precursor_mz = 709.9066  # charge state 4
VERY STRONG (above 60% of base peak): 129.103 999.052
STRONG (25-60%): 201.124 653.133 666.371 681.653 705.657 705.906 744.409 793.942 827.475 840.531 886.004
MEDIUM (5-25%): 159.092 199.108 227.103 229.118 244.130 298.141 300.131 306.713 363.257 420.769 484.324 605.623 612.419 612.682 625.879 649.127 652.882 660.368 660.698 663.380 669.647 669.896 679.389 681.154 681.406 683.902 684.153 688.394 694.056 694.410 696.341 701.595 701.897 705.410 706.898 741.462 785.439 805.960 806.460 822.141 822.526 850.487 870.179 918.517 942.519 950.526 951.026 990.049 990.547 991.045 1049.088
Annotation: [(999.052, "y18++"), (666.371, "y18+++"), (705.906, "parent-NH3++++ M+1"), (201.124, "a2"), (840.531, "b8"), (886.004, "y16++"), (705.657, "parent-NH3++++"), (793.942, "y14++"), (653.133, "y24++++ M+1"), (681.653, "y25++++ M+2"), (744.409, "y13++"), (827.475, "y23+++"), (652.882, "y24++++"), (850.487, "y15++"), (420.769, "b8++"), (951.026, "y17++ M+1"), (681.406, "y25++++ M+1"), (870.179, "y24+++"), (991.045, "y18-NH3++ M+1"), (681.154, "y25++++"), (705.410, "parent-H2O++++"), (625.879, "b12++"), (227.103, "internal PE"), (950.526, "y17++"), (822.526, "b8-H2O"), (741.462, "b7"), (199.108, "b4-NH3++"), (990.547, "y18-NH3++"), (229.118, "b2"), (298.141, "internal PEA"), (300.131, "y3"), (990.049, "y18-H2O++")]
First choice: DLKGAKKVPEAIVNKIIRSFKSNHGS (prob. 0.90)
Modified residues: none | Precursor mass error: -3.9 ppm | Protein: Kinesin-like protein KIF20B isoform X1 (LOC113499871, A0A7E5W7P1) | Residues: 991-1016 | Organism: Trichoplusia ni | Residues the ladder does not order: G4-K7, N14-N23, H24-S26

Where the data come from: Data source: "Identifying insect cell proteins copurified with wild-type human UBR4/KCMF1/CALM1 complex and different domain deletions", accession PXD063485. This one is from Trichoplusia ni. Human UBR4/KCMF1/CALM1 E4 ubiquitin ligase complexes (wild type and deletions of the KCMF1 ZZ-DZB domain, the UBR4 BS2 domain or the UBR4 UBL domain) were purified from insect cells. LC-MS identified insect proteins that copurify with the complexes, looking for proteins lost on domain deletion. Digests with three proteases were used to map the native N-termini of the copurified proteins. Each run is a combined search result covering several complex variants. Sample details: strain: High Five cells; material: purified recombinant human UBR4/KCMF1/CALM1 complex with copurified insect proteins; extract: HisTrap affinity and size-exclusion purification. Proteins were proteolysed with Asp-N. MS2 spectra: HCD, acquired on Orbitrap Exploris 480.